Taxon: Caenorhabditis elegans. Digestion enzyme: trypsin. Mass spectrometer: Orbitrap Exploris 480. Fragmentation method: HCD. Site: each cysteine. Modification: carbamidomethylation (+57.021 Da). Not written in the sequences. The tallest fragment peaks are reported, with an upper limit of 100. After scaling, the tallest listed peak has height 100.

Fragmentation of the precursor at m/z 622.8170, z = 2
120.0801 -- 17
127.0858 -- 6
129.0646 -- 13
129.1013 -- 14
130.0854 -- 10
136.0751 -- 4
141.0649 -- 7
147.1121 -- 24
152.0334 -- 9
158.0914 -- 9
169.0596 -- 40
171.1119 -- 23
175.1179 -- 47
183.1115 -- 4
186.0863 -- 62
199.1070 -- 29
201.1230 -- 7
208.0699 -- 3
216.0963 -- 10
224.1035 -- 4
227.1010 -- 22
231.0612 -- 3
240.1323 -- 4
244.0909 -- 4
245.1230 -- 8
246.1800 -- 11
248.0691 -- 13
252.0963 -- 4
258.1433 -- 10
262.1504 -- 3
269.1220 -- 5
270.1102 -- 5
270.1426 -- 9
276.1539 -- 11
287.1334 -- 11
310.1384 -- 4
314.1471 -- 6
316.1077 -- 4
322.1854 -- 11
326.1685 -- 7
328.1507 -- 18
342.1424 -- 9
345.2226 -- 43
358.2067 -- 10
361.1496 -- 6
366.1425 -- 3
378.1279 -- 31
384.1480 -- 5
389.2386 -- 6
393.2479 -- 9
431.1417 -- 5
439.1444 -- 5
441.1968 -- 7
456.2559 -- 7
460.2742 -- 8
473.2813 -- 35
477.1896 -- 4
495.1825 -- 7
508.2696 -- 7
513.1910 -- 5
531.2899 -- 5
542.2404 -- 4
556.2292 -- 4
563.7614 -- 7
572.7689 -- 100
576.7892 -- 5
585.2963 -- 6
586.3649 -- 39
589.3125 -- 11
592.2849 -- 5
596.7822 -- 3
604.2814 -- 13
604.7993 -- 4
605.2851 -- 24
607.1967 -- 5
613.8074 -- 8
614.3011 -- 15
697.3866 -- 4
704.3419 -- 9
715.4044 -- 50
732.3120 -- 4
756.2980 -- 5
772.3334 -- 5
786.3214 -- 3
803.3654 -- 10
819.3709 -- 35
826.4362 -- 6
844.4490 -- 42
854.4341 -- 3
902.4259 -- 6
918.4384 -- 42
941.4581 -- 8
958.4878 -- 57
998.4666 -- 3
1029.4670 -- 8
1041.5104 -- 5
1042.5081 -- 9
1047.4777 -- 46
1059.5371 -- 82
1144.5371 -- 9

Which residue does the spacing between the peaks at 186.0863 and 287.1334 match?
The spacing comes out at 101.0471. That corresponds to threonine (T), residue mass 101.0477.

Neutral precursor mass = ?
1243.619 Da, calculated as (m/z − 1.00728) × 2.

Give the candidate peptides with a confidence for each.
GQTNEELQGLR
Confidence: almost certain

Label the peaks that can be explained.
m/z 158.0914: a2
m/z 169.0596: b2-17
m/z 171.1119: GL internal
m/z 175.1179: y1
m/z 186.0863: b2
m/z 216.0963: TN internal
m/z 244.0909: NE internal
m/z 269.1220: b3-18
m/z 270.1102: b3-17
m/z 287.1334: b3
m/z 345.2226: y3
m/z 358.2067: y6(2+)
m/z 384.1480: b4-17
m/z 456.2559: y4-17
m/z 473.2813: y4
m/z 513.1910: b5-17
m/z 585.2963: y10-18(2+)
m/z 586.3649: y5
m/z 613.8074: p-18(2+)
m/z 614.3011: p-17(2+)
m/z 715.4044: y6
m/z 826.4362: y7-18
m/z 844.4490: y7
m/z 941.4581: y8-17
m/z 958.4878: y8
m/z 1042.5081: y9-17
m/z 1059.5371: y9

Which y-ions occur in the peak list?
y1, y3, y4, y5, y6, y7, y8 and y9.